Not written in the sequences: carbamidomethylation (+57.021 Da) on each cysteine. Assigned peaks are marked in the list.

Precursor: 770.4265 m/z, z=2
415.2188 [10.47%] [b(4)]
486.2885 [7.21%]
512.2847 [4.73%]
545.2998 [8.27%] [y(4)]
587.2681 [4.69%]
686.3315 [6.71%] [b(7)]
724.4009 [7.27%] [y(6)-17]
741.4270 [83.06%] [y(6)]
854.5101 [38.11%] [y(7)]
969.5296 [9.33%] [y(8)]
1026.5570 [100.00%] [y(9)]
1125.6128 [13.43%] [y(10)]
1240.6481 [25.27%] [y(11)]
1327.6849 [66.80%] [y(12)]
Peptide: VLSDVGDIPVQEIR (secure, 99%)
Calculated monoisotopic mass: 1538.8304 Da

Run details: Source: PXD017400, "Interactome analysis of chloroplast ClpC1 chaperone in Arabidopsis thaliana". Species of origin: Arabidopsis thaliana. Recorded for this sample: material: rosette leaf, StrepTactin affinity eluate. The proteins underwent trypsin digestion. The instrument used was Q Exactive.